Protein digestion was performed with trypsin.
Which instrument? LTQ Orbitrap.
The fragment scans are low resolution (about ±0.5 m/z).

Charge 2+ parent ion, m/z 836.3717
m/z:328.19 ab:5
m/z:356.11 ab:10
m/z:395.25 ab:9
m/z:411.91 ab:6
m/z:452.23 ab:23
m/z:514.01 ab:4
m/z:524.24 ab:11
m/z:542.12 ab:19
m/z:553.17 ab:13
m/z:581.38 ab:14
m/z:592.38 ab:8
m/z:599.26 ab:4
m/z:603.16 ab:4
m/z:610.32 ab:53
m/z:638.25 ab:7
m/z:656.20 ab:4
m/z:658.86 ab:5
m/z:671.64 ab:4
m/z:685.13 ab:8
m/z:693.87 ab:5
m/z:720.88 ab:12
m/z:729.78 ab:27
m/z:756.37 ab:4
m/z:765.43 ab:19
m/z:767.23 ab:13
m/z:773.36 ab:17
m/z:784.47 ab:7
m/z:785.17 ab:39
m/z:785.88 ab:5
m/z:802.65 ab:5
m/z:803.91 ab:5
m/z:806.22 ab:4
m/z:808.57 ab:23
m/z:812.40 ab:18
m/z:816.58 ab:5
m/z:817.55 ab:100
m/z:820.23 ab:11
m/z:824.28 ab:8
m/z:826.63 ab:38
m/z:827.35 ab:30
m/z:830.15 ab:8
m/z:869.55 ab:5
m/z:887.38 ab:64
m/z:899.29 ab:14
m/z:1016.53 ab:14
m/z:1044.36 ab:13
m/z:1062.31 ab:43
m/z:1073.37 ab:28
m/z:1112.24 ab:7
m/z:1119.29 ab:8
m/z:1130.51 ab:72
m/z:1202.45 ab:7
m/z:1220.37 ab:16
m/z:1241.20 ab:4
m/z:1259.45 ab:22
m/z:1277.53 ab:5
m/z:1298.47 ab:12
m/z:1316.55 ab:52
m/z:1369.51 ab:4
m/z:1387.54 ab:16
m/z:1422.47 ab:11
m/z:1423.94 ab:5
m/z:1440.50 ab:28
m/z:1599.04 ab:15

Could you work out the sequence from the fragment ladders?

The uncharged mass of the precursor at m/z 836.3717 (2+) is 1670.729 Da.

y series (read from the C-terminus; start 19.018, water plus a proton):
y 452.23: +433.21 = an unread stretch
y 553.17: +100.94 = T
y 610.32: +57.15 = G
y 773.36: +163.04 = Y
y 830.15: +56.79 = G
y 887.38: +57.23 = G
y 1016.53: +129.15 = E
y 1073.37: +56.84 = G
y 1130.51: +57.14 = G
y 1259.45: +128.94 = E
y 1316.55: +57.10 = G
y 1387.54: +70.99 = A
What remains between the final y ion and the whole peptide (MH+)? 284.20 = a mass that would fit F + H, or H + M(+15.99), or K/Q + R

b-ion ladder, read starting at the N-terminus, from a single proton (1.007):
b 356.11: +355.10 = an unread stretch
b 542.12: +186.01 = a mass that would fit W, or A + D, or E + G, or S + V
b 599.26: +57.14 = G
b 656.20: +56.94 = G
b 785.17: +128.97 = E
b 899.29: +114.12 = a gap consistent with N, or G + G
b 1062.31: +163.02 = Y
b 1119.29: +56.98 = G
b 1220.37: +101.08 = T
b 1277.53: +57.16 = G
b 1440.50: +162.97 = Y
Subtract the last b ion from the whole peptide (MH+, less water): 213.23 = a mass that would fit G + R, or N + V

Together the steps give {284.20}AGEGGEGGYGTGY{213.23}, with each open stretch written as its mass.

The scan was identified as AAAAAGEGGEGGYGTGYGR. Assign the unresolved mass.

Gap 284.20 -> AAAA (284.148)
Gap 213.23 -> GR (213.123)
Total: 1670.728 Da calculated, 1670.729 Da from the precursor.

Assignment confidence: 0.99
Peak annotations: {"328.19": "a5", "356.11": "b5", "395.25": "y3 or b6-18", "452.23": "y4", "514.01": "a7", "524.24": "b7-18", "542.12": "b7", "553.17": "y5", "581.38": "b8-18", "599.26": "b8", "610.32": "y6", "638.25": "b9-18", "656.20": "b9", "658.86": "y14^2+", "720.88": "y16-18^2+", "729.78": "y16^2+", "765.43": "y17^2+", "767.23": "b10-18", "773.36": "y7", "785.17": "b10", "812.40": "y8-18", "824.28": "b11-18", "827.35": "precursor-18^2+", "830.15": "y8", "887.38": "y9", "899.29": "b12", "1016.53": "y10", "1044.36": "b13-18", "1062.31": "b13", "1073.37": "y11", "1119.29": "b14", "1130.51": "y12", "1202.45": "b15-18", "1220.37": "b15", "1259.45": "y13", "1277.53": "b16", "1298.47": "y14-18", "1316.55": "y14", "1369.51": "y15-18", "1387.54": "y15", "1422.47": "b17-18", "1440.50": "b17"}